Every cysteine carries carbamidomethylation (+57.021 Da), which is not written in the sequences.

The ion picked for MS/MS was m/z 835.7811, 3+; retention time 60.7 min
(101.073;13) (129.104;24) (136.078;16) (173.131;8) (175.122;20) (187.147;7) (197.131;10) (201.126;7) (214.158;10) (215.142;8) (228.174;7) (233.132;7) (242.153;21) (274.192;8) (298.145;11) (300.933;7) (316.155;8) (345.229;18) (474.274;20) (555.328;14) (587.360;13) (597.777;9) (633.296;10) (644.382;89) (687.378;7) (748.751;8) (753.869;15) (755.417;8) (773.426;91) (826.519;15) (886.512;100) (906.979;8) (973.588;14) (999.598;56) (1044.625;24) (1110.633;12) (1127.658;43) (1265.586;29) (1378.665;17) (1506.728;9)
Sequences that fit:
1. VKQTTEYNDDAIQILEGLEAVR	0.99
Modified residues: none
Formula: C108H177N29O39
Monoisotopic mass: 2504.2758 Da
Precursor error: +18.2 ppm
Matched intensity: 80%
Backbone bonds with an ion: 14 of 21
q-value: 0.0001
Protein: DNA topoisomerase 4 subunit B (parE, A0A1D2L0P2)
Position in protein: 2-23
Species: Brochothrix thermosphacta
Observed mass: 2504.321 Da
Order not fixed by the main ion series: V1-K2, Q3-E6, Y7-D10
Marked peaks: y1+ at 175.122, y2+ at 274.192, y3+ at 345.229, y4+ at 474.274, y5+ at 587.360, y6+ at 644.382, y7+ at 773.426, y8+ at 886.512, y9+ at 999.598, y10+ at 1127.658, b2+ at 228.174, b6+ at 687.378, b10++ at 597.777, b11+ at 1265.586, b11++ at 633.296, b12+ at 1378.665, b13+ at 1506.728, b13++ at 753.869, y7-H2O+ at 755.417, y10-NH3+ at 1110.633, y10-H2O++ at 555.328, IQ-CO internal at 214.158, IQ internal at 242.153, imm(Q) at 101.073, imm(Y) at 136.078

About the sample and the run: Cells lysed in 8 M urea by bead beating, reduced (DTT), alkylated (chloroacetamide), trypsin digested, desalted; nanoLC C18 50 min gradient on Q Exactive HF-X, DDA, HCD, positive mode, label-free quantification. Sample details: material: bacterial cells; medium: meat simulation medium; time: exponential growth phase. Peptides were generated by digestion with trypsin. The mass spectrometer used was Q Exactive HF-X, with HCD as the fragmentation method.